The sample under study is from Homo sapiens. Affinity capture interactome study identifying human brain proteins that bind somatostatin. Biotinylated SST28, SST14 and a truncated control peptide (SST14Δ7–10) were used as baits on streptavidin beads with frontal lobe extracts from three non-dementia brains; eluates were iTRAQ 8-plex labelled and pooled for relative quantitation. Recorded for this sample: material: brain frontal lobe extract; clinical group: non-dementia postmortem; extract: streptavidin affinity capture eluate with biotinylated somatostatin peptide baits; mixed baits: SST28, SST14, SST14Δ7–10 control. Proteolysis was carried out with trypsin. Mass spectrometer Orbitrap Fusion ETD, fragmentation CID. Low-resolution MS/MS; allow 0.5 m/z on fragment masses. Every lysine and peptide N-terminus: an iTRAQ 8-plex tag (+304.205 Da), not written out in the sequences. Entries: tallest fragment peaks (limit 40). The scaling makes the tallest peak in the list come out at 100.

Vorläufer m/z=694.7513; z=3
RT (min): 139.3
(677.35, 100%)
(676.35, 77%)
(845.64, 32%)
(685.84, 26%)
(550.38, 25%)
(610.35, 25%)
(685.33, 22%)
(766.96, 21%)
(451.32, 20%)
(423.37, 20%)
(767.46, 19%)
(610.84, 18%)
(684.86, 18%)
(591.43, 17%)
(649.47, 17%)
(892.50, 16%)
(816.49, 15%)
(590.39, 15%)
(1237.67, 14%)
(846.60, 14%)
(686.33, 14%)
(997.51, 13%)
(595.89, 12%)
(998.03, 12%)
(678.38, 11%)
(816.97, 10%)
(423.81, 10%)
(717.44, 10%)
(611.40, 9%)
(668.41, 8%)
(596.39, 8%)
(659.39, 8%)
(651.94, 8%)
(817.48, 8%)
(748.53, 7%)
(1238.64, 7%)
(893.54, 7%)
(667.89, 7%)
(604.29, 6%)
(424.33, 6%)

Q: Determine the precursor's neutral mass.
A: 2081.232 Da, the result of (m/z minus 1.00728) times 3.

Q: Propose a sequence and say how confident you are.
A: EMLTLPTFPVVVK [0.99]

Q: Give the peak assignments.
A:
451.32 → y1
550.38 → y2
649.47 → y3
748.53 → y4
845.64 → y5
423.37 → y5 2+
595.89 → y8 2+
892.50 → b5
1237.67 → b8
667.89 → b9 2+
717.44 → b10 2+
766.96 → b11 2+
610.35 → b8-H2O 2+
846.60 → y5 iso1
893.54 → b5 iso1
1238.64 → b8 iso1

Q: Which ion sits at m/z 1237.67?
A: m/z 1237.67 represents b8, namely the first 8 residues (EMLTLPTF), charge 1+.

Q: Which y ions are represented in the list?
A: y1, y2, y3, y4, y5 and y8.

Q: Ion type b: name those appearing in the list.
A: b5, b8, b9, b10 and b11.

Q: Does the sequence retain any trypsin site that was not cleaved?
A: Missed sites: 0.